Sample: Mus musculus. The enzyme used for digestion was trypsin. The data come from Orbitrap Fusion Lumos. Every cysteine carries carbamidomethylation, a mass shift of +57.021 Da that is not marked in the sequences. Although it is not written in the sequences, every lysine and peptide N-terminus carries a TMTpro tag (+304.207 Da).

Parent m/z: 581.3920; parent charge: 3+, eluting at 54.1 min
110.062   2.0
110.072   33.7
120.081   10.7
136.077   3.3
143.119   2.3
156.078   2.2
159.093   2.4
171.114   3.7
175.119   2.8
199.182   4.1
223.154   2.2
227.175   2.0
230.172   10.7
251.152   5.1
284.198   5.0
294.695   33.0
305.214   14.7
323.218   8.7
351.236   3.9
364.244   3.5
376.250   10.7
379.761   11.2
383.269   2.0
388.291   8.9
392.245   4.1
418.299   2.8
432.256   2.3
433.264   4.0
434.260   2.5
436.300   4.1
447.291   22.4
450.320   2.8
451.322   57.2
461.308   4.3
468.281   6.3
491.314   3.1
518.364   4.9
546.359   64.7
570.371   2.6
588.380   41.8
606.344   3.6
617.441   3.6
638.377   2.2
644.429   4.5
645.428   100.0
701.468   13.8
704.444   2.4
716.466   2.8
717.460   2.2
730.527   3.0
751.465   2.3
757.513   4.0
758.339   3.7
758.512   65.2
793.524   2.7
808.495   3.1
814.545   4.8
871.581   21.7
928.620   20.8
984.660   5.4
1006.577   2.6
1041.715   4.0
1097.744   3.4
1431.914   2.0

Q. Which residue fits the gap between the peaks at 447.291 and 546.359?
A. The spacing of 99.068 matches valine (V), whose residue mass is 99.068.

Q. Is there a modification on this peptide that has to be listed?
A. Nope.

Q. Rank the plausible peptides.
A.
1. AAVVLIGLLHK	very high

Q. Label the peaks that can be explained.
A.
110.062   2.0 unassigned
110.072   33.7 imm(H)
120.081   10.7 unassigned
136.077   3.3 unassigned
143.119   2.3 int AV-CO
156.078   2.2 unassigned
159.093   2.4 unassigned
171.114   3.7 int AV
175.119   2.8 unassigned
199.182   4.1 int LI-CO
223.154   2.2 unassigned
227.175   2.0 int LI
230.172   10.7 unassigned
251.152   5.1 int LH
284.198   5.0 int LIG
294.695   33.0 y2 2+
305.214   14.7 intact tag
323.218   8.7 unassigned
351.236   3.9 y3 2+
364.244   3.5 unassigned
376.250   10.7 b1
379.761   11.2 unassigned
383.269   2.0 int AVVL
388.291   8.9 unassigned
392.245   4.1 unassigned
418.299   2.8 unassigned
432.256   2.3 unassigned
433.264   4.0 unassigned
434.260   2.5 unassigned
436.300   4.1 unassigned
447.291   22.4 b2
450.320   2.8 unassigned
451.322   57.2 y1
461.308   4.3 unassigned
468.281   6.3 unassigned
491.314   3.1 unassigned
518.364   4.9 a3
546.359   64.7 b3
570.371   2.6 y2-H2O
588.380   41.8 y2
606.344   3.6 unassigned
617.441   3.6 unassigned
638.377   2.2 unassigned
644.429   4.5 unassigned
645.428   100.0 b4
701.468   13.8 y3
704.444   2.4 unassigned
716.466   2.8 unassigned
717.460   2.2 unassigned
730.527   3.0 unassigned
751.465   2.3 unassigned
757.513   4.0 unassigned
758.339   3.7 unassigned
758.512   65.2 b5
793.524   2.7 unassigned
808.495   3.1 unassigned
814.545   4.8 y4
871.581   21.7 precursor 2+
928.620   20.8 b7
984.660   5.4 y6
1006.577   2.6 unassigned
1041.715   4.0 unassigned
1097.744   3.4 y7
1431.914   2.0 unassigned

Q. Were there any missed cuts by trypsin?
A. The peptide contains none.

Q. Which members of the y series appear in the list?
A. y1, y2, y3, y4, y6 and y7.

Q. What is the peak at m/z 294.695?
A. The peak at m/z 294.695 is y2 2+: the last 2 residues (HK), charge 2+.

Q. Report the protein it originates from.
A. RAP1 GTPase activating protein 2 (Rap1gap2, A0A140LI95), residues 17 to 27.